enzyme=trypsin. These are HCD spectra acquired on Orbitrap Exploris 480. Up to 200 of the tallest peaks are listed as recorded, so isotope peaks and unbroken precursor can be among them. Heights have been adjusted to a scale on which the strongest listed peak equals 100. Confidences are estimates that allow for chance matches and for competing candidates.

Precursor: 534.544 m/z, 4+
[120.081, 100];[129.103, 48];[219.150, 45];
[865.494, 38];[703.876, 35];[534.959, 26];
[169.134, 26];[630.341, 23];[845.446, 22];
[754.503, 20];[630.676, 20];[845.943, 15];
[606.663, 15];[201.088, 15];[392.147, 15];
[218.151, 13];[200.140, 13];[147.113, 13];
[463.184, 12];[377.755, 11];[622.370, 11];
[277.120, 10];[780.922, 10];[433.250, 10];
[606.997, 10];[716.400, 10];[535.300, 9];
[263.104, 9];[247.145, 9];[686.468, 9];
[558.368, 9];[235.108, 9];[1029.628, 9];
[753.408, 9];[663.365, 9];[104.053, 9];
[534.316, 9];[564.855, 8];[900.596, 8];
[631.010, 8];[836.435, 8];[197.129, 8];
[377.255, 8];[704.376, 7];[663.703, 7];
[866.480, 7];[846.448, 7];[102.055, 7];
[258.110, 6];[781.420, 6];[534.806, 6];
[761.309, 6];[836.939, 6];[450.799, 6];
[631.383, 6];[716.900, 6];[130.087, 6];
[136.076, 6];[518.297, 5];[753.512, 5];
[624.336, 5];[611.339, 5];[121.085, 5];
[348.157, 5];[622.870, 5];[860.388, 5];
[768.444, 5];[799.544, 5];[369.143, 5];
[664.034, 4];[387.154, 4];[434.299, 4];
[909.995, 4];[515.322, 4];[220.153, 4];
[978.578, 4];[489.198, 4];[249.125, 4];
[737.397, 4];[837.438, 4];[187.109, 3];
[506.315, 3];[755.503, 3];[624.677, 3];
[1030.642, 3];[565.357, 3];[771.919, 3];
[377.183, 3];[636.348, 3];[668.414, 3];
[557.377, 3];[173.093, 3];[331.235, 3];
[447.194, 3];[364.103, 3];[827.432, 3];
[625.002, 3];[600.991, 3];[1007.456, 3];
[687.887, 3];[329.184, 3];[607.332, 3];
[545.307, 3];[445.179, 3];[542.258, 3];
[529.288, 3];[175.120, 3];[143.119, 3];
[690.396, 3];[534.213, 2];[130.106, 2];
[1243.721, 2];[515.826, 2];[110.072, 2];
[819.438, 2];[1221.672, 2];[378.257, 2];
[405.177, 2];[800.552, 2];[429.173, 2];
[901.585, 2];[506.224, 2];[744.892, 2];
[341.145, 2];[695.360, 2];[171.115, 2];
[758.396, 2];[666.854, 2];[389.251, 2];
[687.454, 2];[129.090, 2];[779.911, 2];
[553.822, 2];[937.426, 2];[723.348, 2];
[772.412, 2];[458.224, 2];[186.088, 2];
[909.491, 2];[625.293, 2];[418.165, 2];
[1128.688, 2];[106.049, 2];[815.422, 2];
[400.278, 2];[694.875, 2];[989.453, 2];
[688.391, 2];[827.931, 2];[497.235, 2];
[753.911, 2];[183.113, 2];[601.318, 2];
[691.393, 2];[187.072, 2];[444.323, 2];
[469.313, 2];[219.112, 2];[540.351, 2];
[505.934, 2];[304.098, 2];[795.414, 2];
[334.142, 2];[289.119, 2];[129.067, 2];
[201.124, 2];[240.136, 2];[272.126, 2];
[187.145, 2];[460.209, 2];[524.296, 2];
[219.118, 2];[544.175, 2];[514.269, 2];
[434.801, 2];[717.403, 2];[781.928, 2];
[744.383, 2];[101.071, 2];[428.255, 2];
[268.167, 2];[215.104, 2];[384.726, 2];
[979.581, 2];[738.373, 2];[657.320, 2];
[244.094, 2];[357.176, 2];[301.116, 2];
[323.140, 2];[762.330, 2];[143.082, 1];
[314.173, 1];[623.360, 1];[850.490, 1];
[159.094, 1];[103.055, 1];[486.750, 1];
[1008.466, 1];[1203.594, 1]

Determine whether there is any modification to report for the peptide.
No modifications to list.

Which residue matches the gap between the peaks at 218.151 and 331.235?
That is a gap of 113.084, so it matches leucine or isoleucine (L/I) (residue mass 113.084).

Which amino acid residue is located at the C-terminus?
K, lysine.

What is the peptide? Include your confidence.
FVAKEEGMDVETLKNLIAK (confidence 99%)

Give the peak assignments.
E immonium at 102.055, M immonium at 104.053, F immonium at 120.081, F immonium M+1 at 121.085, y1-H2O at 129.103, y1-NH3 at 130.087, y1-H2O M+1 at 130.106, internal VA-CO at 143.119, y1 at 147.113, internal VA at 171.115, internal EG at 187.072, internal DV-CO at 187.109, y2-H2O at 200.140, y2-NH3 at 201.124, internal DV at 215.104, y2 at 218.151, a2 at 219.150, a2 M+1 at 220.153, b2 at 247.145, internal GMD at 304.098, internal AKE at 329.184, y3 at 331.235, y7++ at 400.278, internal VAKE at 428.255, y4 at 444.323, y8++ at 450.799, internal AKEE at 458.224, internal LKNL at 469.313, y9-H2O++ at 506.315, y9++ at 515.322, y9++ M+1 at 515.826, y5 at 558.368, y10++ at 564.855, y10++ M+1 at 565.357, y16+++ at 606.663, y16+++ M+1 at 606.997, y16+++ M+2 at 607.332, y11++ at 622.370, y11++ M+1 at 622.870, y17+++ at 630.341, y17+++ M+1 at 630.676, y17+++ M+2 at 631.010, y18+++ at 663.365, y18+++ M+1 at 663.703, y18+++ M+2 at 664.034, y12++ at 687.887, y12++ M+1 at 688.391, y13++ at 716.400, y13++ M+1 at 716.900, y13++ M+2 at 717.403, y14-H2O++ at 771.919, y14++ at 780.922, y14++ M+1 at 781.420, y14++ M+2 at 781.928, y7 at 799.544, y7 M+1 at 800.552, y15-H2O++ at 836.435, y15-H2O++ M+1 at 836.939, y15-H2O++ M+2 at 837.438, y15++ at 845.446, y15++ M+1 at 845.943, y15++ M+2 at 846.448, y8 at 900.596, y16++ at 909.491, y16++ M+1 at 909.995, b9-H2O at 989.453, b9 at 1007.456, b9 M+1 at 1008.466, y9 at 1029.628, y11 at 1243.721

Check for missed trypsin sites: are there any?
Missed cleavages: 2; C-terminal to K4 and K14.